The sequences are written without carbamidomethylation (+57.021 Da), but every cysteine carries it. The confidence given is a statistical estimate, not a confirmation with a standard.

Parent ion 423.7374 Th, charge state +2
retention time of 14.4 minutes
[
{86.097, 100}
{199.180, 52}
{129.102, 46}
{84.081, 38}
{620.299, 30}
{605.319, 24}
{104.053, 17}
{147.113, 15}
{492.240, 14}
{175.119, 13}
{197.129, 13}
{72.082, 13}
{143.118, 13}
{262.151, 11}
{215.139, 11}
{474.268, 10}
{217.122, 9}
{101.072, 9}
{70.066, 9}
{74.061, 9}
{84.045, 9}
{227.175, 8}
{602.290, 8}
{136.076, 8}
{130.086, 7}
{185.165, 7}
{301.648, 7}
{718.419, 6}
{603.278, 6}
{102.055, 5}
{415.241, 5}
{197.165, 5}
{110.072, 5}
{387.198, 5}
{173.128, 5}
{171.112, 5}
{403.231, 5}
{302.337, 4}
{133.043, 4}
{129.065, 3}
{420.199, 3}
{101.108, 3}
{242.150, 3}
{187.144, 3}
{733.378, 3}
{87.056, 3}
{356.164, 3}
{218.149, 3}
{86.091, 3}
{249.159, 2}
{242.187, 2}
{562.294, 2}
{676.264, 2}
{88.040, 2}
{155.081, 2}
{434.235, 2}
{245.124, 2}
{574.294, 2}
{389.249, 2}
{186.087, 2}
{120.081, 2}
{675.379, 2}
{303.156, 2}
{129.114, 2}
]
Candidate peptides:
1) LIQTESR: 99%
Bonds covered: 5 of 6 | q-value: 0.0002 | Measured neutral mass: 845.460 Da
Fragment matches:
[
{86.097, 100} [L/I immonium]
{199.180, 52} [a2]
{129.102, 46} [?]
{84.081, 38} [?]
{620.299, 30} [y5]
{605.319, 24} [?]
{104.053, 17} [?]
{147.113, 15} [?]
{492.240, 14} [y4]
{175.119, 13} [y1]
{197.129, 13} [?]
{72.082, 13} [?]
{143.118, 13} [?]
{262.151, 11} [y2]
{215.139, 11} [?]
{474.268, 10} [?]
{217.122, 9} [?]
{101.072, 9} [Q immonium]
{70.066, 9} [?]
{74.061, 9} [T immonium]
{84.045, 9} [E-H2O immonium]
{227.175, 8} [b2]
{602.290, 8} [y5-H2O]
{136.076, 8} [?]
{130.086, 7} [?]
{185.165, 7} [?]
{301.648, 7} [y5-H2O^2]
{718.419, 6} [?]
{603.278, 6} [y5-NH3]
{102.055, 5} [E immonium]
{415.241, 5} [?]
{197.165, 5} [?]
{110.072, 5} [?]
{387.198, 5} [?]
{173.128, 5} [?]
{171.112, 5} [?]
{403.231, 5} [?]
{302.337, 4} [?]
{133.043, 4} [?]
{129.065, 3} [?]
{420.199, 3} [?]
{101.108, 3} [?]
{242.150, 3} [int. IQ]
{187.144, 3} [?]
{733.378, 3} [y6]
{87.056, 3} [?]
{356.164, 3} [?]
{218.149, 3} [?]
{86.091, 3} [?]
{249.159, 2} [?]
{242.187, 2} [?]
{562.294, 2} [?]
{676.264, 2} [?]
{88.040, 2} [?]
{155.081, 2} [?]
{434.235, 2} [?]
{245.124, 2} [y2-NH3]
{574.294, 2} [?]
{389.249, 2} [?]
{186.087, 2} [?]
{120.081, 2} [?]
{675.379, 2} [?]
{303.156, 2} [?]
{129.114, 2} [R immonium]
]

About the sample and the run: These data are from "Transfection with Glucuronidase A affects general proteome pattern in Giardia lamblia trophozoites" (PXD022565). The sample is from Giardia duodenalis assemblage B. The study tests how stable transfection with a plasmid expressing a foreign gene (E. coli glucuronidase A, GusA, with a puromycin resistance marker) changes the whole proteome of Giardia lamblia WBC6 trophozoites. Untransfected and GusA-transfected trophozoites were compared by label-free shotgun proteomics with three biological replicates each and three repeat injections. Recorded for this sample: strain: WBC6; material: trophozoites; genotype: wild type (untransfected); medium: modified TYI-S-33. The sample was digested using trypsin. Spectra were recorded on Q Exactive HF using HCD fragmentation.